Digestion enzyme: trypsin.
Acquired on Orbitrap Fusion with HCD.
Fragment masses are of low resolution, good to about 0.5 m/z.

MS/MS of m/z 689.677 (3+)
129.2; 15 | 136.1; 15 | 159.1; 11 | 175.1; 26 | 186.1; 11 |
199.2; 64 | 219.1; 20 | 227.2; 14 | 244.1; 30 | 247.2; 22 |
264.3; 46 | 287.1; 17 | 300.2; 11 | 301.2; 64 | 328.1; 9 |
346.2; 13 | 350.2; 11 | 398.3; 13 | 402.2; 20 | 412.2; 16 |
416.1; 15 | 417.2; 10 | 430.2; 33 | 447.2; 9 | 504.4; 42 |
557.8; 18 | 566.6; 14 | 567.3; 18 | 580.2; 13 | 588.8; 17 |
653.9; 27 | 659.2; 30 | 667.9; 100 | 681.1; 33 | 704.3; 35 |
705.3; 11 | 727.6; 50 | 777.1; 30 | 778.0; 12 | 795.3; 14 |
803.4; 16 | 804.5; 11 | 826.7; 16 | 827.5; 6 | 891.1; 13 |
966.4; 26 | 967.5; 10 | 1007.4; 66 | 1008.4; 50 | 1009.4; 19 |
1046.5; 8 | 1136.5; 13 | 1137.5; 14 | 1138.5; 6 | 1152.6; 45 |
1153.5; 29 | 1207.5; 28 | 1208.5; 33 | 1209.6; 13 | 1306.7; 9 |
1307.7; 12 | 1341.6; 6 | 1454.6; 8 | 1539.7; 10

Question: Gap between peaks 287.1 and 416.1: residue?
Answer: Gap of 129.0 observed, consistent with residue mass 129.0 for glutamate (E).

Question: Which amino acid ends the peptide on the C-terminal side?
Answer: R (arginine).

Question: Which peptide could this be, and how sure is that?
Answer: TGQEVVFVAEPDNKNTYR
Match probability: 99%
Competing matches: none

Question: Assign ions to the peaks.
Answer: y1 at 175.1, y5 at 681.1, y6 at 795.3, y8 at 1007.4, y8++ at 504.4, y9 at 1136.5, y10 at 1207.5, y11 at 1306.7, y11++ at 653.9, y12++ at 727.6, y13++ at 777.1, y14++ at 826.7, y15++ at 891.1, b2 at 159.1, b3 at 287.1, b4 at 416.1, y6++ or b4-H2O at 398.3, immonium Y at 136.1, y8 13C at 1008.4

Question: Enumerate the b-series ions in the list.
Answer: b2, b3 and b4.